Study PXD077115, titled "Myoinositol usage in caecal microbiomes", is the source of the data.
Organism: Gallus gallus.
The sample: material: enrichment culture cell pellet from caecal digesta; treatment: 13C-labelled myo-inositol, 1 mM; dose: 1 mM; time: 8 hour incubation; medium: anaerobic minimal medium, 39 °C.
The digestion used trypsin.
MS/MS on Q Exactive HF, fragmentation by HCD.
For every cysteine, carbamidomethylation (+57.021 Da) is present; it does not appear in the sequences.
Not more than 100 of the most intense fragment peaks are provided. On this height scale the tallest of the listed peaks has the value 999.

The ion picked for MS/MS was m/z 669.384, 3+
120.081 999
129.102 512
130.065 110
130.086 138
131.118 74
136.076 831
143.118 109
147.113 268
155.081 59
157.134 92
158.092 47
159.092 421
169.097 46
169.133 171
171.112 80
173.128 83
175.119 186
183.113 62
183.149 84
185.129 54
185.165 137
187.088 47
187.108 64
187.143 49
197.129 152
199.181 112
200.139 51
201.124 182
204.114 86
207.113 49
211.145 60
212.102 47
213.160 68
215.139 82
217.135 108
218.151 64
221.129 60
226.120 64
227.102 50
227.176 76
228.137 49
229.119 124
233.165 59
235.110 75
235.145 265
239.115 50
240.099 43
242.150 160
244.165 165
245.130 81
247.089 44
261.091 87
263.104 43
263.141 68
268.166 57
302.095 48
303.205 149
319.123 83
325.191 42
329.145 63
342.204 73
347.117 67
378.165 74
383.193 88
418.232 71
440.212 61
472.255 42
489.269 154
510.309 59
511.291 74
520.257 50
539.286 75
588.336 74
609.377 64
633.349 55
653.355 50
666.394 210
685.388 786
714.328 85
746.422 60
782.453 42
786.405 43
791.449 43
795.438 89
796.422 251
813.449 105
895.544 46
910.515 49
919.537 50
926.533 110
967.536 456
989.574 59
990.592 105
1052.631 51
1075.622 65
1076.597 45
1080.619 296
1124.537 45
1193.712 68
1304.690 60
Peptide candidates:
- KGPNIVGPFGLLQPVADGVK | 0.99
Molecular formula: C93H152N24O25
Backbone bonds with an ion: 13 of 19
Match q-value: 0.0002
Neutral mass: 2005.130 Da
Identified fragments: 120.081 imm F; 129.102 y1-H2O; 130.086 y1-NH3; 147.113 y1; 169.097 b2-NH3; 268.166 internal PVA; 303.205 y3; 325.191 b7-NH3²⁺; 383.193 internal PVAD; 418.232 y4; 440.212 internal PVADG; 489.269 y5; 510.309 b5; 539.286 internal PVADGV; 588.336 y6; 609.377 b6; 666.394 b7; 685.388 y7; 746.422 b8-NH3; 795.438 y8-H2O; 796.422 y8-NH3; 813.449 y8; 910.515 b9; 926.533 y9; 967.536 b10; 1052.631 a11; 1080.619 b11; 1193.712 b12